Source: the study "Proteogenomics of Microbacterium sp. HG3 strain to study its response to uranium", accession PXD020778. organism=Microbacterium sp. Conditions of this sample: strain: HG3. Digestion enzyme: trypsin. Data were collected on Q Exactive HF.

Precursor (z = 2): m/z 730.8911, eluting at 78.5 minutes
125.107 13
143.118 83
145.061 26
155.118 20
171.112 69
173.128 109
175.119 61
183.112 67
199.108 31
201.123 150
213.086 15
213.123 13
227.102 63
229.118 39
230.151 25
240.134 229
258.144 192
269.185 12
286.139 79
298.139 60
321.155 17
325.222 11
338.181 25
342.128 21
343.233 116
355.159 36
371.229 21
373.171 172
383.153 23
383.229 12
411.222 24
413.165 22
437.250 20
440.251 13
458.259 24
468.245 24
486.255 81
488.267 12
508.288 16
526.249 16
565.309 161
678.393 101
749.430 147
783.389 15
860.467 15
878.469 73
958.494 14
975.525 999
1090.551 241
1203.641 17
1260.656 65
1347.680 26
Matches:
#1 LSGLDPEALGAVYR	confident
Modifications: none
Calculated monoisotopic mass: 1459.7671 Da
Mass error: +0.4 ppm
Matched intensity: 96%
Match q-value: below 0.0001
Precursor neutral mass: 1459.768 Da
What each peak is:
143.12 → int GL-CO
145.06 → int SG
171.11 → int GL
173.13 → a2
175.12 → y1
183.11 → b2-H2O
199.11 → int PE-CO
201.12 → b2
213.09 → int DP
227.10 → int PE
229.12 → int LD
230.15 → a3
240.13 → b3-H2O
258.14 → b3
286.14 → int GLD
298.14 → int PEA
321.16 → y2-NH3
338.18 → y2
342.13 → int DPE
343.23 → a4
371.23 → b4
373.17 → int SGLD
411.22 → int PEAL
413.17 → int DPEA
437.25 → y3
458.26 → a5
468.25 → b5-H2O
486.26 → b5
488.27 → y9 2+
508.29 → y4
565.31 → y5
678.39 → y6
749.43 → y7
783.39 → b8
860.47 → y8-H2O
878.47 → y8
958.49 → y9-NH3
975.53 → y9
1090.55 → y10
1203.64 → y11
1260.66 → y12
1347.68 → y13